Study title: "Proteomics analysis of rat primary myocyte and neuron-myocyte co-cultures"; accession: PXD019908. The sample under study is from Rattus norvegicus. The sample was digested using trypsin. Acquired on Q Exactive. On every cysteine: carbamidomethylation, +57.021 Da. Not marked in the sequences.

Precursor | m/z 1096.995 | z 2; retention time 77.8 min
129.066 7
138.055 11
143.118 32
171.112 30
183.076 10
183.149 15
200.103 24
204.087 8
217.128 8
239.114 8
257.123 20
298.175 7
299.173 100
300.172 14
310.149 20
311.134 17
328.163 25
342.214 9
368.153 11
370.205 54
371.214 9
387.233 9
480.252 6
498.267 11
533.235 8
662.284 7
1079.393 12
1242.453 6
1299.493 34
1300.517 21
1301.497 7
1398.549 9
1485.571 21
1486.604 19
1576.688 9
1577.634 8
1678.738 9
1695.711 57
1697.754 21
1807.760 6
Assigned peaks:
m/z 257.12: y2
m/z 533.24: y4
m/z 662.28: y5
m/z 1079.39: y8
m/z 1242.45: y9
m/z 1299.49: y10
m/z 1398.55: y11
m/z 1485.57: y12
m/z 1695.71: y14
m/z 171.11: b2
m/z 299.17: b3
m/z 370.21: b4
m/z 498.27: b5
m/z 239.11: y2-H2O
m/z 368.15: y3-H2O
m/z 1678.74: y14-NH3
m/z 480.25: b5-H2O
m/z 143.12: a2
m/z 342.21: a4
m/z 200.10: internal QA
m/z 298.18: internal PIS
Candidate: GIQAQPISVGYCEQEFEHT
Probability: 99%
Molecular formula: C95H141N25O33S
Backbone bonds with an ion: 12 of 18
Precursor neutral mass: 2191.975 Da
Residues the ladder does not order: G1-I2, P6-I7, C12-Q14, F16-E17, H18-T19